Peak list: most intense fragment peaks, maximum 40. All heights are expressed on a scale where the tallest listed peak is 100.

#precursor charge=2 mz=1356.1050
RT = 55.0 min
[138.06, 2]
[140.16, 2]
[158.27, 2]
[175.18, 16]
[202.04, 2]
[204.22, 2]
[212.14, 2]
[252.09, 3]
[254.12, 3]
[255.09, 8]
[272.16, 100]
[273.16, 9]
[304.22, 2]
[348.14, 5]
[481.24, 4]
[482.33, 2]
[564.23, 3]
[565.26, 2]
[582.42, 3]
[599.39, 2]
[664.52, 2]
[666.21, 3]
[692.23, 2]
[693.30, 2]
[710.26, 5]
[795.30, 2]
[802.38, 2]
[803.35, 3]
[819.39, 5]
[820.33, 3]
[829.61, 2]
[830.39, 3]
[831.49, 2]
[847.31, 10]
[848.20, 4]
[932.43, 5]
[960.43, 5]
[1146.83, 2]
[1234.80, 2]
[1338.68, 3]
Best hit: HNNDTQHIWESDSNEFSVIADPR (prob. 90%)
Monoisotopic mass: 2710.2008 Da | Error: -2.0 ppm | Matched intensity: 77% | Protein match: Endoplasmin (HSP90B1, P14625) | Taxon: Homo sapiens | Measured neutral mass: 2710.195 Da | Order taken from the database: H1-N2, N3-D4, W9-D21
Peak annotations: 175.18: y1, 272.16: y2, 252.09: b2, 481.24: b4, 582.42: b5, 710.26: b6, 847.31: b7, 960.43: b8, 254.12: y2-H2O, 255.09: y2-NH3, 348.14: b3-H2O, 564.23: b5-H2O, 692.23: b6-H2O, 693.30: b6-NH3, 830.39: b7-NH3, 819.39: a7, 932.43: a8, 831.49: b7-NH3 M+1, 848.20: b7 M+1

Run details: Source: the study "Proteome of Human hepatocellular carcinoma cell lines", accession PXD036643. The sample was prepared from Homo sapiens. Sample details: run type: fraction series; strain: HCCLM3; material: cultured cells; health: hepatocellular carcinoma; medium: DMEM with 10% fetal bovine serum; extract: whole-cell lysate tryptic peptides, high-pH reversed-phase fractionated; fraction: 3. For digestion, trypsin was used. Spectra were acquired by HCD fragmentation; the instrument was Q Exactive HF. The fragment scans are low resolution (about ±0.5 m/z).